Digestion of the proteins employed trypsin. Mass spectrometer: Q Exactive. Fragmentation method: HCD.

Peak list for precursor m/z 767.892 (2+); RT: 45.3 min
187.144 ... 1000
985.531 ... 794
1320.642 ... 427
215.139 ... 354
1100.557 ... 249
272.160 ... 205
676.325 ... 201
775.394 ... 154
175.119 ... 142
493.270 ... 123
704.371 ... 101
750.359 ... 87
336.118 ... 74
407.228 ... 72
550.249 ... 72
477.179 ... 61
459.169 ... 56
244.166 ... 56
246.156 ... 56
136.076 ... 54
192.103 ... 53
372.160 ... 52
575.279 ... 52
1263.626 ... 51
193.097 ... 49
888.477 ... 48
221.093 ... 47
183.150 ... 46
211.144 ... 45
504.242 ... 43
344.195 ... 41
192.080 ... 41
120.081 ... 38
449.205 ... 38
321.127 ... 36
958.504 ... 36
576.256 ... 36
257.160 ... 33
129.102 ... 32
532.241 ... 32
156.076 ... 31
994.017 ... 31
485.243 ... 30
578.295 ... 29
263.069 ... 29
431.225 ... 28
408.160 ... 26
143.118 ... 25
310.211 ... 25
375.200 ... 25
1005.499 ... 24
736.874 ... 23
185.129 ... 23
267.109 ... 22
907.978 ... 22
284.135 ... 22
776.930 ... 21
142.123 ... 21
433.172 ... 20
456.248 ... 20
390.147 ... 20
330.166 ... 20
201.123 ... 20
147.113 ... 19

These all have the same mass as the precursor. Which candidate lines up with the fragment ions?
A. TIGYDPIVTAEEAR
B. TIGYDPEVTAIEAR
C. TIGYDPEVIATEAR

Choose A, TIGYDPIVTAEEAR. In terms of matched b and y ions, the counts are 16 for A, 12 for B and 12 for C.

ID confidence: confident, 99%
Peak identities: 187.144: a2, 985.531: y9, 1320.642: y12, 215.139: b2, 1100.557: y10, 272.160: b3, 676.325: y6, 775.394: y7, 175.119: y1, 493.270: y9++, 336.118: internal GYD, 550.249: b5, 244.166: a3, 246.156: y2, 136.076: immonium Y, 575.279: y5, 1263.626: y11, 193.097: internal GY-CO, 888.477: y8, 221.093: internal GY, 183.150: internal PI-CO, 211.144: internal PI, 504.242: y4, 449.205: internal IGYD, 532.241: b5-H2O, 310.211: internal PIV, 375.200: y3, 433.172: internal GYDP, 201.123: internal VT